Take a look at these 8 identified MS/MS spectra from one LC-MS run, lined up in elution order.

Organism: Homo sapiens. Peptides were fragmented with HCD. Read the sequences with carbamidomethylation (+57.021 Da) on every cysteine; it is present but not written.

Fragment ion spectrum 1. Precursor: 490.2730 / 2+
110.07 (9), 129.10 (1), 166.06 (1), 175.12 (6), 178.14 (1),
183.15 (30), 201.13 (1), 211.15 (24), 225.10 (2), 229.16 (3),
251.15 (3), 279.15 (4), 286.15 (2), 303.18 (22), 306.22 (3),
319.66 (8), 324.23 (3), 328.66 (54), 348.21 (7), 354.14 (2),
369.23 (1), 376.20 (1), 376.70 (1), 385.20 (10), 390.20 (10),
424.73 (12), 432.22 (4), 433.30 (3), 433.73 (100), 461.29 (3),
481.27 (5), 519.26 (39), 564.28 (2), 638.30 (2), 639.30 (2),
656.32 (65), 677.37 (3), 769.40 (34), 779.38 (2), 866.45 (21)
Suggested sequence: IPIHSEQR
How sure: near certain, 99%
PTMs: none
Identified fragments:
175.12: y(1)
303.18: y(2)
432.22: y(3)
519.26: y(4)
656.32: y(5)
328.66: y(5)++
769.40: y(6)
385.20: y(6)++
866.45: y(7)
433.73: y(7)++
211.15: b(2)
324.23: b(3)
461.29: b(4)
677.37: b(6)
286.15: y(2)-NH3
638.30: y(5)-H2O
639.30: y(5)-NH3
319.66: y(5)-H2O++
376.20: y(6)-H2O++
424.73: y(7)-H2O++
306.22: b(3)-H2O
183.15: a(2)
433.30: a(4)
481.27: precursor-H2O++
225.10: int(HS)
251.15: int(IH)
348.21: int(PIH)
354.14: int(HSE)
564.28: int(PIHSE)
110.07: imm(H)

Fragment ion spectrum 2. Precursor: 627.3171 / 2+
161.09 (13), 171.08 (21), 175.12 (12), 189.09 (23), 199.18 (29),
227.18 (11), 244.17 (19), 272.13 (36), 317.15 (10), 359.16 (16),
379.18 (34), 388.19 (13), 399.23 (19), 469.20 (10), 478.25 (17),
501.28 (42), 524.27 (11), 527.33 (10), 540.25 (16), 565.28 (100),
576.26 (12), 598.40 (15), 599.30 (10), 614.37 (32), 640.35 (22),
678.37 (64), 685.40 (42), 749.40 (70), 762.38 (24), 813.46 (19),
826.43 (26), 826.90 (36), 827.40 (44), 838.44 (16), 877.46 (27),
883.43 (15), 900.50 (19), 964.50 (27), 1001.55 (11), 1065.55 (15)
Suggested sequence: STTSQAISVGM(ox)R
How sure: near certain, 99%
PTMs: oxidation on M11
Identified fragments:
175.12: y(1)
379.18: y(3)
478.25: y(4)
565.28: y(5)
678.37: y(6)
749.40: y(7)
877.46: y(8)
964.50: y(9)
1065.55: y(10)
189.09: b(2)
576.26: b(6)
501.28: y(5)-CH4SO
614.37: y(6)-CH4SO
685.40: y(7)-CH4SO
813.46: y(8)-CH4SO
900.50: y(9)-CH4SO
1001.55: y(10)-CH4SO
524.27: y(10)-H2O++
171.08: b(2)-H2O
272.13: b(3)-H2O
359.16: b(4)-H2O
161.09: a(2)
317.15: int(TSQ)
388.19: int(TSQA)

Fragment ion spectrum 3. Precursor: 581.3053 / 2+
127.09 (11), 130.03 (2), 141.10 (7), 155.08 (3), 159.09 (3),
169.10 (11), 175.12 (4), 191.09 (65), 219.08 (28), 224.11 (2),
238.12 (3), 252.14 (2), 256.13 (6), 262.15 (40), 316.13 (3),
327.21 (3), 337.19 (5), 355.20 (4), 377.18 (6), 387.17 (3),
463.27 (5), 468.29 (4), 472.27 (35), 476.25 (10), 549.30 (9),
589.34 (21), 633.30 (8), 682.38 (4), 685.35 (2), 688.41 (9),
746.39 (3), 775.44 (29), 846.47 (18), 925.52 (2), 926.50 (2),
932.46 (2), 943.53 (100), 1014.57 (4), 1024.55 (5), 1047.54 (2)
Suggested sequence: M(ox)APASVLVDSR
How sure: near certain, 99%
PTMs: oxidation on M1
Identified fragments:
175.12: y(1)
262.15: y(2)
377.18: y(3)
476.25: y(4)
589.34: y(5)
688.41: y(6)
775.44: y(7)
846.47: y(8)
943.53: y(9)
472.27: y(9)++
1014.57: y(10)
219.08: b(2)
316.13: b(3)
387.17: b(4)
925.52: y(9)-H2O
926.50: y(9)-NH3
463.27: y(9)-H2O++
155.08: b(2)-CH4SO
252.14: b(3)-CH4SO
191.09: a(2)
549.30: precursor-CH4SO++
141.10: int(AP-CO)
169.10: int(AP)
238.12: int(PAS-H2O)
256.13: int(PAS)
355.20: int(PASV)
468.29: int(PASVL)

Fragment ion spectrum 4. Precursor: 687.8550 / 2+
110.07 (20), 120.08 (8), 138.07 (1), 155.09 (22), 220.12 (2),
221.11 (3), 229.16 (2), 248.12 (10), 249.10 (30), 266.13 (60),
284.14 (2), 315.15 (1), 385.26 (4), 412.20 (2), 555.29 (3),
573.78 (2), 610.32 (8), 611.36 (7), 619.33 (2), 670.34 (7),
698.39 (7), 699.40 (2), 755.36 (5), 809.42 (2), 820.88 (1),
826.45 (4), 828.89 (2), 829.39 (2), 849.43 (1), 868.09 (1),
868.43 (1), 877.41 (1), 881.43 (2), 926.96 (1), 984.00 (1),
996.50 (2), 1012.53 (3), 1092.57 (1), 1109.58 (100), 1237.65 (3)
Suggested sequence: HQPWQSPERPL
How sure: near certain, 99%
PTMs: none
Identified fragments:
229.16: y(2)
385.26: y(3)
611.36: y(5)
698.39: y(6)
826.45: y(7)
1012.53: y(8)
1109.58: y(9)
555.29: y(9)++
1237.65: y(10)
619.33: y(10)++
266.13: b(2)
573.78: b(9)++
809.42: y(7)-NH3
1092.57: y(9)-NH3
610.32: y(10)-H2O++
248.12: b(2)-H2O
249.10: b(2)-NH3
284.14: int(PW)
315.15: int(WQ)
412.20: int(QPW)
110.07: imm(H)

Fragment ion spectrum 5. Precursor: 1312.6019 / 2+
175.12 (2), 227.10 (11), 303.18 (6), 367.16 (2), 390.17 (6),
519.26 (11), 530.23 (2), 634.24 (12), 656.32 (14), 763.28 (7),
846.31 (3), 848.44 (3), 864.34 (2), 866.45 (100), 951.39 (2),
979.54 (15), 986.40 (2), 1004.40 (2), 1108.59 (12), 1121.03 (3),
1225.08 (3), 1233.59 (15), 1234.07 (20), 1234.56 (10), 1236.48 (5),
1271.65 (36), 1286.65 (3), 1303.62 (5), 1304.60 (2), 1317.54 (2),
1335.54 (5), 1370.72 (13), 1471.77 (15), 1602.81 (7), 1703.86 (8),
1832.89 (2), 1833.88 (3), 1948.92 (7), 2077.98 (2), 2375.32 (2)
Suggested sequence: SAPEYEDETMTVYQ(deam)IPIHSEQR
How sure: near certain, 99%
PTMs: deamidation on Q14
Identified fragments:
175.12: y(1)
303.18: y(2)
519.26: y(4)
656.32: y(5)
866.45: y(7)
979.54: y(8)
1108.59: y(9)
1271.65: y(10)
1370.72: y(11)
1471.77: y(12)
1602.81: y(13)
1703.86: y(14)
1832.89: y(15)
848.44: y(7)-H2O
367.16: b(4)-H2O
530.23: b(5)-H2O
1004.40: b(9)-H2O
1236.48: b(11)-H2O
1335.54: b(12)-H2O
227.10: int(PE)
390.17: int(PEY)
634.24: int(PEYED)
763.28: int(PEYEDE)
1833.88: y(15) iso1

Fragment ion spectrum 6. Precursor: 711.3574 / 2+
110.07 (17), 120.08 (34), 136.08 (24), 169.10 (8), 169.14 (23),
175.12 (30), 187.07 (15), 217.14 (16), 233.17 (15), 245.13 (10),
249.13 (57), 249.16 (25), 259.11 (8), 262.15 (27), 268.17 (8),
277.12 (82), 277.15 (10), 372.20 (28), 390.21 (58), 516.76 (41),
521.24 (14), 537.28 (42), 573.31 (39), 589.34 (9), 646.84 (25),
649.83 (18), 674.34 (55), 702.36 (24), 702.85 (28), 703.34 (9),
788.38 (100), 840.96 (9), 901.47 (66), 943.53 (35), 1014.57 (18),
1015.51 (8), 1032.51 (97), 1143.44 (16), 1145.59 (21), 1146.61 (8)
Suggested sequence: EFIMLNHFSQR
How sure: near certain, 99%
PTMs: none
Identified fragments:
175.12: y(1)
537.28: y(4)
674.34: y(5)
788.38: y(6)
901.47: y(7)
1145.59: y(9)
573.31: y(9)++
646.84: y(10)++
277.12: b(2)
390.21: b(3)
521.24: b(4)
1032.51: b(8)
516.76: b(8)++
259.11: b(2)-H2O
372.20: b(3)-H2O
249.13: a(2)
702.36: precursor-H2O++
702.85: precursor-NH3++
217.14: int(IM-CO)
245.13: int(IM)
110.07: imm(H)
120.08: imm(F)

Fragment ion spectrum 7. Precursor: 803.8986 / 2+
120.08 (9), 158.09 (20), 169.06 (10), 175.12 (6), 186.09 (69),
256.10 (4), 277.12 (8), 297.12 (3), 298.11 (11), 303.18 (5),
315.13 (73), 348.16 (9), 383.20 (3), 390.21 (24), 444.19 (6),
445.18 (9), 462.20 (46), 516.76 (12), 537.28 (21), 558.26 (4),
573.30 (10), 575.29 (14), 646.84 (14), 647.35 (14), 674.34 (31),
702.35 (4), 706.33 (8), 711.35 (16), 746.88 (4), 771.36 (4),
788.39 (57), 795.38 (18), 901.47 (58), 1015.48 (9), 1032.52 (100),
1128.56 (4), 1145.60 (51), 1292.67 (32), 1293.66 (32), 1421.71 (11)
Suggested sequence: NAEFIMLNHFSQR
How sure: near certain, 99%
PTMs: none
Identified fragments:
175.12: y(1)
303.18: y(2)
390.21: y(3)
537.28: y(4)
674.34: y(5)
788.39: y(6)
901.47: y(7)
1032.52: y(8)
516.76: y(8)++
1145.60: y(9)
573.30: y(9)++
1292.67: y(10)
646.84: y(10)++
1421.71: y(11)
711.35: y(11)++
746.88: y(12)++
186.09: b(2)
315.13: b(3)
462.20: b(4)
575.29: b(5)
706.33: b(6)
771.36: y(6)-NH3
1015.48: y(8)-NH3
1128.56: y(9)-NH3
702.35: y(11)-H2O++
169.06: b(2)-NH3
297.12: b(3)-H2O
298.11: b(3)-NH3
444.19: b(4)-H2O
445.18: b(4)-NH3
558.26: b(5)-NH3
158.09: a(2)
795.38: precursor-NH3++
277.12: int(EF)
348.16: int(AEF)
120.08: imm(F)
1293.66: y(10) iso1

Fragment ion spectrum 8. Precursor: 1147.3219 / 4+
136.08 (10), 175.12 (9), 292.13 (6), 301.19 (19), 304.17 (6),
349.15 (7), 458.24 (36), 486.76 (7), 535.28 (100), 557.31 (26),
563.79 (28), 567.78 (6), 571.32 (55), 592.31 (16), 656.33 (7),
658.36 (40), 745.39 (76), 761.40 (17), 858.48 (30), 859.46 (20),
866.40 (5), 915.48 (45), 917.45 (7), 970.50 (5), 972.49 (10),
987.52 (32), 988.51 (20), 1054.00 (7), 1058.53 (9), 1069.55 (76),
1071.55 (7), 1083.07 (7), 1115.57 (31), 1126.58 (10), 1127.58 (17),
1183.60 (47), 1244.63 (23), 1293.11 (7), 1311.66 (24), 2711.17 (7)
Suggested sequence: KAWLQQYHNQCQEVLHHISMIPAKCLQEGAEISSPAVER
How sure: very likely, 90%
PTMs: only the fixed ones
Identified fragments:
175.12: y(1)
304.17: y(2)
571.32: y(5)
658.36: y(6)
745.39: y(7)
858.48: y(8)
987.52: y(9)
1058.53: y(10)
1115.57: y(11)
1244.63: y(12)
970.50: y(9)-NH3
136.08: imm(Y)